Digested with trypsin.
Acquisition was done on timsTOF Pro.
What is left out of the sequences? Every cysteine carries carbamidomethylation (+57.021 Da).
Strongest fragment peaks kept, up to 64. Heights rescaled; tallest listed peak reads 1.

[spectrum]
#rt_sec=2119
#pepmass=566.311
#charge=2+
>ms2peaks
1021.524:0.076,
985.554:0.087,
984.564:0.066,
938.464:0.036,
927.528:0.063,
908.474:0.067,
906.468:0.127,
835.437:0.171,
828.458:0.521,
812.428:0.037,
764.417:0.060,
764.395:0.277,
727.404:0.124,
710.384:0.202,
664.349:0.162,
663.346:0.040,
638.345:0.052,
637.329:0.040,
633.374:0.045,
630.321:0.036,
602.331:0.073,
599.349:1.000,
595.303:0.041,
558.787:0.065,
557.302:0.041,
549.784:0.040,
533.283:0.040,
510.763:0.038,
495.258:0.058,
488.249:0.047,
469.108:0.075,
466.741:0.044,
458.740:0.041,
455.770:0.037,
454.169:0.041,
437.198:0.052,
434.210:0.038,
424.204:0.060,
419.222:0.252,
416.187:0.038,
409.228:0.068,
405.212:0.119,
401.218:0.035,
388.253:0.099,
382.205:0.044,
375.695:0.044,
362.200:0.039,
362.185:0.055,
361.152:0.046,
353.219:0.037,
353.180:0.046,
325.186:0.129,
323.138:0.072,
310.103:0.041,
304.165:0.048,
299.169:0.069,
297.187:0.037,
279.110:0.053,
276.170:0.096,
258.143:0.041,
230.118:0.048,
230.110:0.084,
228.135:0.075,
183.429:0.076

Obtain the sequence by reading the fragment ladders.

The neutral mass calculated from the precursor m/z 566.311 and charge 2+ is 1130.607 Da.

y ladder, starting at 19.018 for water plus a proton, read from the C-terminus:
y ion 388.253: +369.235 = a gap that this step does not resolve
y ion 599.349: +211.096 = a gap that could be N + P
y ion 727.404: +128.055 = Q
y ion 828.458: +101.054 = T
y ion 927.528: +99.070 = V
y ion 984.564: +57.036 = G
Delta (MH+ - last y): 147.05 = F

b series, read from the N-terminus, beginning at a proton (1.007):
b ion 304.165: +303.158 = a gap that could be F + R
b ion 405.212: +101.047 = T
b ion 630.321: +225.109 = a gap that could be P + Q

Joining the ladders at b 630.321 and y 599.349: 97.05 = P
Joining the ladders at b 630.321 and y 388.253: 114.05 = N

Sequence with mass gaps: FGVTQPN<gap 369.235>.

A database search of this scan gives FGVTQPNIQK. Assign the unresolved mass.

369.235 Da is IQK, whose residues add up to 369.238.
The peptide's calculated mass is 1130.608 Da.

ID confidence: firm
Peak assignments: 258.143 y2-NH3; 276.170 a3; 304.165 b3; 325.186 internal PNI; 388.253 y3; 405.212 b4; 557.302 precursor-H2O²⁺; 599.349 y5; 602.331 a6; 630.321 b6; 710.384 y6-NH3; 727.404 y6; 828.458 y7; 927.528 y8; 984.564 y9
Probably mixed in: INAATMIGQSK [z=2] - 228.135 b2; 299.169 b3; 362.200 y3; 419.222 y4; 663.346 y6; 764.395 y7; 835.437 y8; 906.468 y9